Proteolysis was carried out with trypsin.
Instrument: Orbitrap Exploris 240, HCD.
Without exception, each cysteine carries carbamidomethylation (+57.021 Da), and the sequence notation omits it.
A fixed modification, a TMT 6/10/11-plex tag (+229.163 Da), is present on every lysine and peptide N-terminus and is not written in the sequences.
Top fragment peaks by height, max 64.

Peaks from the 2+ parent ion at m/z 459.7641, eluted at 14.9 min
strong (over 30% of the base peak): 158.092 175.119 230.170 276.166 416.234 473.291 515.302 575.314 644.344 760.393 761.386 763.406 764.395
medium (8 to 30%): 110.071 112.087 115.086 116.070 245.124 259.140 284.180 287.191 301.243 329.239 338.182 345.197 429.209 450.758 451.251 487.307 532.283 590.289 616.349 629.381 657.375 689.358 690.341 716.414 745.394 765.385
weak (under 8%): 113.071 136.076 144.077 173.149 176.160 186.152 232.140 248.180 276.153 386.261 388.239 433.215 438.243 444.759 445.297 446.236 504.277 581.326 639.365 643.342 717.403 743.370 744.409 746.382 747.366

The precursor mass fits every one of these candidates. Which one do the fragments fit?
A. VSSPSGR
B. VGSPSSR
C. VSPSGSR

B; VGSPSSR. The number of matched b and y ions is 5 for A, 8 for B and 5 for C.

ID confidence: 90%
Fragment matches: y_1 at 175.12; cleaved tag at 230.17; y_1-NH3 at 158.09; b_3 at 473.29; precursor-H2O²⁺ at 450.76; y_6 at 590.29; b_5 at 657.38; Imm-R-NH3 at 112.09; precursor-NH3²⁺ at 451.25; a_1 at 301.24; a_6 at 716.41; a_5 at 629.38; y_4-NH3 at 429.21; b_1 at 329.24; y_2-NH3 at 245.12; b_6 at 744.41; b_2 at 386.26; y_4 at 446.24; a_3 at 445.30; b_5-H2O at 639.37